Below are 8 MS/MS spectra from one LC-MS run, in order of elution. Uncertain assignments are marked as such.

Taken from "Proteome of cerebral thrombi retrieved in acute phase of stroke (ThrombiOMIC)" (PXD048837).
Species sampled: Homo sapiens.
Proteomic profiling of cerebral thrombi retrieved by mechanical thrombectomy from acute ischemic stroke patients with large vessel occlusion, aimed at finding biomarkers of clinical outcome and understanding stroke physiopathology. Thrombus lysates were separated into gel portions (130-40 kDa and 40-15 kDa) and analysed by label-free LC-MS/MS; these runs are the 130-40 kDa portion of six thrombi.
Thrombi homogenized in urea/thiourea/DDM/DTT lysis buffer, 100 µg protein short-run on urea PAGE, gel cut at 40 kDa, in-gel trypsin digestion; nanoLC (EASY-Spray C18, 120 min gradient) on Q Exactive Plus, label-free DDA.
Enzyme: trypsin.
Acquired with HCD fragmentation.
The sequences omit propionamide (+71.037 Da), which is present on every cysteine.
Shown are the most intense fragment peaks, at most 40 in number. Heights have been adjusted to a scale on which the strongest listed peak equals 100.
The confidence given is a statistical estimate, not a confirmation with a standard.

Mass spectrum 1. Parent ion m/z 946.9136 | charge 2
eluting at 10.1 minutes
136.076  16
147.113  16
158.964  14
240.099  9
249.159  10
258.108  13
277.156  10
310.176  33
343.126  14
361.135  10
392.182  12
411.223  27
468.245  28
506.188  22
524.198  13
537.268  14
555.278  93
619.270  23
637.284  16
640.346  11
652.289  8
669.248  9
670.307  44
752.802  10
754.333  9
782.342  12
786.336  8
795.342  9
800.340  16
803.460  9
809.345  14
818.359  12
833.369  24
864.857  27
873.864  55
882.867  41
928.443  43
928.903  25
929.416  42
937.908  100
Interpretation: EQLEEEEEAKHNLEK and a calcium ion in place of two protons (+37.947 Da), position not fixed by the fragments, very weak, 30%; else anything else, moderate, 70%
Annotation:
| m/z | ion |
|---|---|
| 147.11 | y1 |
| 640.35 | y5 |
| 818.36 | y13++ |
| 258.11 | b2 |
| 752.80 | b12++ |
| 809.35 | b13++ |
| 873.86 | b14++ |
| 240.10 | b2-H2O |
| 800.34 | b13-H2O++ |
| 864.86 | b14-H2O++ |
| 937.91 | parent-H2O++ |

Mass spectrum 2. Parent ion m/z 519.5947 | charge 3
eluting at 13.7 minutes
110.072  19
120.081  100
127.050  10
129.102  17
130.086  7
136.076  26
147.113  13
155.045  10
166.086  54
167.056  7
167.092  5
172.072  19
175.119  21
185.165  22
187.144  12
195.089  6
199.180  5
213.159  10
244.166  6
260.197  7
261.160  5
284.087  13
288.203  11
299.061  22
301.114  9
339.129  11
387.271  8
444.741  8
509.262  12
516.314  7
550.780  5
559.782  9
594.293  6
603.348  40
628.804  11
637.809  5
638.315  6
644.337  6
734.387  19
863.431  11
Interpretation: LVSNHSLHETSSVF, moderate, 75%; else anything else, very weak, 25%
Annotation:
| m/z | ion |
|---|---|
| 166.09 | y1 |
| 213.16 | b2 |
| 638.32 | b6 |
| 444.74 | b8++ |
| 509.26 | b9++ |
| 559.78 | b10++ |
| 734.39 | b7-NH3 |
| 550.78 | b10-H2O++ |
| 594.29 | b11-H2O++ |
| 637.81 | b12-H2O++ |
| 185.17 | a2 |
| 110.07 | imm(H) |
| 120.08 | imm(F) |

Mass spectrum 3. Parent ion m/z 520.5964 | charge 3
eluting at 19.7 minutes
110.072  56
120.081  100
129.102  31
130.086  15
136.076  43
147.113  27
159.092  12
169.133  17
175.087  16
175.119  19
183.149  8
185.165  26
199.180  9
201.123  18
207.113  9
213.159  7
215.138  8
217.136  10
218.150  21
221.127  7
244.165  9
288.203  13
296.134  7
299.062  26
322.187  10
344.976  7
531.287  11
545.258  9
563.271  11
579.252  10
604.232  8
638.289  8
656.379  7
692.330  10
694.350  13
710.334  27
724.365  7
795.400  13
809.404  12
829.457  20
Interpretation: NDASHLLVFTT(+27.99)DAK, very weak, 20%; else NDASHLLVFT(+27.99)TDAK, very weak, 20%; else anything else, weak, 60%
The site of the modification is ambiguous.
Annotation for the leading candidate:
| m/z | ion |
|---|---|
| 147.11 | y1 |
| 218.15 | y2 |
| 563.27 | y5 |
| 710.33 | y6 |
| 809.40 | y7 |
| 638.29 | b6 |
| 129.10 | y1-H2O |
| 130.09 | y1-NH3 |
| 201.12 | y2-NH3 |
| 545.26 | y5-H2O |
| 692.33 | y6-H2O |
| 185.17 | LV-CO internal |
| 213.16 | LV internal |
| 296.13 | ASH internal |
| 110.07 | imm(H) |
| 120.08 | imm(F) |

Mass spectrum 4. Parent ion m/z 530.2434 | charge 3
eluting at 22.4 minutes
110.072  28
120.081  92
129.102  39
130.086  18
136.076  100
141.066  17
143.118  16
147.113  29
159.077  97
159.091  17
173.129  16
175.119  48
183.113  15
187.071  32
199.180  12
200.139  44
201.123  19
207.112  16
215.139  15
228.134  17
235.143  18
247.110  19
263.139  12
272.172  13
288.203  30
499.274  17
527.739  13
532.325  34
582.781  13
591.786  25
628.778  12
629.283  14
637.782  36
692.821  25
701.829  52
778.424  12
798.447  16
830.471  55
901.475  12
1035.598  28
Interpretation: no confident match

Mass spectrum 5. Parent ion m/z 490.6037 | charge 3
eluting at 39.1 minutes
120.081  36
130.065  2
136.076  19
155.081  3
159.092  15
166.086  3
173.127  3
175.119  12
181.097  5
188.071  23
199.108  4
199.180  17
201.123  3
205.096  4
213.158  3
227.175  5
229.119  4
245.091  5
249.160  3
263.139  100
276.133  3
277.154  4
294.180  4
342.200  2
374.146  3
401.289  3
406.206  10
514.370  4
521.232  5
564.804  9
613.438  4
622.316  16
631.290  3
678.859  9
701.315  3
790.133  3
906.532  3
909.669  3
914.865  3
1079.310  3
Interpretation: LLDLVFLLDGSSR with a sodium ion in place of a proton (+21.982 Da) (unlocalised), weak, 40%; else anything else, weak, 60%
Annotation:
| m/z | ion |
|---|---|
| 175.12 | y1 |
| 406.21 | y4 |
| 564.80 | y10++ |
| 622.32 | y11++ |
| 678.86 | y12++ |
| 227.18 | b2 |
| 342.20 | b3 |
| 199.18 | a2 |
| 120.08 | imm(F) |

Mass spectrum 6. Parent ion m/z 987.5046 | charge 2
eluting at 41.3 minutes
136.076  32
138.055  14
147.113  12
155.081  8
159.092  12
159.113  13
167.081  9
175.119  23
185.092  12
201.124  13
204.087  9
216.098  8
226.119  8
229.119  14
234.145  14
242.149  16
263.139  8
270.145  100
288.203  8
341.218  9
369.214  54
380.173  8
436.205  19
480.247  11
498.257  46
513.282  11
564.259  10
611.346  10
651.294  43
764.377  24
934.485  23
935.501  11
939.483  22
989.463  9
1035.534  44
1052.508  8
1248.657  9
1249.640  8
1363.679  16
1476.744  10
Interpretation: (+27.99)-LQVELDNVTGLLSQSDSK, strong, 90%
Taxon: Homo sapiens
Annotation:
| m/z | ion |
|---|---|
| 147.11 | y1 |
| 234.15 | y2 |
| 436.21 | y4 |
| 564.26 | y5 |
| 651.29 | y6 |
| 764.38 | y7 |
| 934.49 | y9 |
| 1035.53 | y10 |
| 1248.66 | y12 |
| 1363.68 | y13 |
| 1476.74 | y14 |
| 270.15 | b2 |
| 369.21 | b3 |
| 498.26 | b4 |
| 611.35 | b5 |
| 939.48 | b8 |
| 480.25 | b4-H2O |
| 242.15 | a2 |
| 341.22 | a3 |
| 201.12 | VT internal |
| 216.10 | SQ internal |
| 229.12 | VE internal |

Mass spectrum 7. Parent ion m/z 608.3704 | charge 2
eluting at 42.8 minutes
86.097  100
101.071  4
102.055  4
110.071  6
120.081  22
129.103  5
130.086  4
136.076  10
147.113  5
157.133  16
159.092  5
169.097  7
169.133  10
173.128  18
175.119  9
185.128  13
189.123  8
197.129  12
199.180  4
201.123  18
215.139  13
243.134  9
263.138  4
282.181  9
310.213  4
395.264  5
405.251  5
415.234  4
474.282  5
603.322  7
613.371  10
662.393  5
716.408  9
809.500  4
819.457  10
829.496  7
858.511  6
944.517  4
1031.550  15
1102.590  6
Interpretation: unidentified

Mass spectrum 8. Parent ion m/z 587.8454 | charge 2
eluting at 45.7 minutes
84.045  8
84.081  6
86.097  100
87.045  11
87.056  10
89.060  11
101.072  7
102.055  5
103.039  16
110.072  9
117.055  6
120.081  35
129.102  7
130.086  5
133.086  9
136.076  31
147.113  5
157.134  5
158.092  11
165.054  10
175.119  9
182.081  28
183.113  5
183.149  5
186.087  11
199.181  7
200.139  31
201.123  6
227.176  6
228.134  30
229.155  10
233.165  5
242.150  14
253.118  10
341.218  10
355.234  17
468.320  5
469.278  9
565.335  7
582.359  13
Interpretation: NIIQLIINAY, very strong, 99%
Taxon: Homo sapiens
Annotation:
| m/z | ion |
|---|---|
| 182.08 | y1 |
| 253.12 | y2 |
| 228.13 | b2 |
| 341.22 | b3 |
| 469.28 | b4 |
| 582.36 | b5 |
| 565.34 | b5-NH3 |
| 87.06 | a1 |
| 200.14 | a2 |
| 158.09 | NA-CO internal |
| 186.09 | NA internal |
| 199.18 | II-CO internal |
| 227.18 | II internal |
| 242.15 | IQ internal |
| 355.23 | IIQ internal |
| 468.32 | IIQL internal |
| 84.05 | imm(Q-NH3) |
| 86.10 | imm(L/I) |
| 101.07 | imm(Q) |
| 136.08 | imm(Y) |